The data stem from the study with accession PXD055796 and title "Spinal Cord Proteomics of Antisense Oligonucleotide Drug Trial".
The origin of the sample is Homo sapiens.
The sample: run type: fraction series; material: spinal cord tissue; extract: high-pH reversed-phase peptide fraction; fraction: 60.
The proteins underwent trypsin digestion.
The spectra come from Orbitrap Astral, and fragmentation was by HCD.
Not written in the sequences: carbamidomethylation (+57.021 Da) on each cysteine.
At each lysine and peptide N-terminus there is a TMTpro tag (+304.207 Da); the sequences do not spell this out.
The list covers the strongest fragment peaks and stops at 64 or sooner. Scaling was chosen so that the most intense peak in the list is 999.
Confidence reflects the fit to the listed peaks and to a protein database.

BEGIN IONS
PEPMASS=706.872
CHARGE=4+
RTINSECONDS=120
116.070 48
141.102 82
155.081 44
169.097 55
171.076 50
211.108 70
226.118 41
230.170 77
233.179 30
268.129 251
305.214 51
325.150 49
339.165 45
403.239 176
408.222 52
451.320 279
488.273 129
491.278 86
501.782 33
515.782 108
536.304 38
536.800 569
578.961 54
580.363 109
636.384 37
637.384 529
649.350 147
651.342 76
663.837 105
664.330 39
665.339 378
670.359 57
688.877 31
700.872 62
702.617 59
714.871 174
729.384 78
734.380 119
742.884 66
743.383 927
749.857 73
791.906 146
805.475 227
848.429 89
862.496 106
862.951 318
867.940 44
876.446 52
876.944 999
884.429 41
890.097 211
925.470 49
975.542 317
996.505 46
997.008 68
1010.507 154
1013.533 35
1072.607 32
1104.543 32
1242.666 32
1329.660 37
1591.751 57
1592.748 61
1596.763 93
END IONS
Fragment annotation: 141.102 -> int PA-CO, 155.081 -> int GP, 169.097 -> int PA, 171.076 -> int P(ox)G, 211.108 -> int PP(ox), 226.118 -> int GPA, 268.129 -> int GPP(ox), 305.214 -> tag ion, 325.150 -> int GPP(ox)G, 339.165 -> int P(ox)GPA, 403.239 -> y5++, 451.320 -> y1, 488.273 -> y7++, 491.278 -> b2, 515.782 -> b8++, 536.800 -> y8++, 580.363 -> y2, 637.384 -> y3, 649.350 -> b4, 665.339 -> b11++, 670.359 -> y11++, 702.617 -> prec-NH3++++, 714.871 -> b12++, 734.380 -> b13-H2O++, 743.383 -> b13++, 791.906 -> b14++, 805.475 -> y5, 848.429 -> b15++, 862.496 -> y6, 867.940 -> b16-H2O++, 876.944 -> b16++, 925.470 -> b17++, 975.542 -> y7, 1010.507 -> b19++, 1013.533 -> b8-NH3, 1072.607 -> y8, 1242.666 -> y10, 1329.660 -> b11
Best candidate: GETGPAGRP(ox)GEVGPP(ox)GPP(ox)GPAGEK
Probability correct: 0.70
Measured neutral mass: 2823.459 Da